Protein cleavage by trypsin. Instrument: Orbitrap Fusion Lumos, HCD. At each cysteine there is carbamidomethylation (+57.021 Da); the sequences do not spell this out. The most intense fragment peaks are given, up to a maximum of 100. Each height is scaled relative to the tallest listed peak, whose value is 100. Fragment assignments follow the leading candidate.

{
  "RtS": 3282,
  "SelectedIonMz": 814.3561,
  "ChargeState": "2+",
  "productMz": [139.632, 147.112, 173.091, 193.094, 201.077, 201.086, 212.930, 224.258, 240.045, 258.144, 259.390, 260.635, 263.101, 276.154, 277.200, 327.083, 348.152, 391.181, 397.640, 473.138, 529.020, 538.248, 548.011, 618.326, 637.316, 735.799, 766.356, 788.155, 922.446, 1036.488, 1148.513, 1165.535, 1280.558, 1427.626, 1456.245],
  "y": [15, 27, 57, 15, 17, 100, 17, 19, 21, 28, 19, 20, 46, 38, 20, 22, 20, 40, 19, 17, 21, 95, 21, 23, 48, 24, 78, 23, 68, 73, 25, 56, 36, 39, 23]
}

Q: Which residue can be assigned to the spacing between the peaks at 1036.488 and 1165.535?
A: Subtraction gives 129.047, which matches the residue mass of glutamate (E) (129.043).

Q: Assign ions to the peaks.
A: 147.112 [y1], 276.154 [y2], 391.181 [y3], 538.248 [y4], 637.316 [y5], 766.356 [y6], 922.446 [y8], 1036.488 [y9], 1165.535 [y10], 1280.558 [y11], 1427.626 [y12], 201.086 [b2], 348.152 [b3], 258.144 [y2-H2O], 1148.513 [y10-NH3], 173.091 [a2], 263.101 [int(FD)]

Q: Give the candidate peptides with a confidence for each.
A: AEFDENGVEVFDEK [99%]

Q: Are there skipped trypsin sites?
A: Missed cleavages: none.

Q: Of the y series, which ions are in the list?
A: y1, y2, y3, y4, y5, y6, y8, y9, y10, y11 and y12.